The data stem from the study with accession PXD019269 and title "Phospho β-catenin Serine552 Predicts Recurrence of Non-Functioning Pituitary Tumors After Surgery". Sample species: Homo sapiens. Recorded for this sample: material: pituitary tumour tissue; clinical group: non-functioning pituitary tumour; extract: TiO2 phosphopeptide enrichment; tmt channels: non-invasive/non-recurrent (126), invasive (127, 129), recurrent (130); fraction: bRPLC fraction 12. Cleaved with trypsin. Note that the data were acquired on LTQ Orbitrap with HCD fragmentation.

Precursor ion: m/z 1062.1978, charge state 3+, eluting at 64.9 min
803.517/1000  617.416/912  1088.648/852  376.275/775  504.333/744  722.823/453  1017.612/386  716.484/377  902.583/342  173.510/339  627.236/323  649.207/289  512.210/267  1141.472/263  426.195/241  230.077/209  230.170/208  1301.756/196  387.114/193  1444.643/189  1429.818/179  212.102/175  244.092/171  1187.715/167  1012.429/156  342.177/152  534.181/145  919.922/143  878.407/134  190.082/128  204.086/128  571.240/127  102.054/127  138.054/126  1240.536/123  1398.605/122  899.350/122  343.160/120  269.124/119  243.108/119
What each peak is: 102.054 a1; 212.102 int. PGG; 230.170 whole tag; 243.108 int. QN; 244.092 int. GGE; 269.124 int. PGGG; 342.177 int. VQN; 376.275 y1; 504.333 y2; 617.416 y3; 716.484 y4; 803.517 y5; 902.583 y6; 1017.612 y7; 1088.648 y8; 1187.715 y9; 1301.756 y10; 1429.818 y11
Sequences that fit: {"(ac)-SEPGGGGGEDGSAGLEVSAVQNVADVSVLQK(tmt)": "90%"}
Modified residues: acetylation on the N-terminus and a TMT 6/10/11-plex tag on K31
Mass error: -0.6 ppm
Intensity explained: 62%
Bond coverage: 11 of 30
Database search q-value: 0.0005
From protein: Cytoplasmic dynein 1 heavy chain 1 (DYNC1H1, Q14204)
Protein's organism: Homo sapiens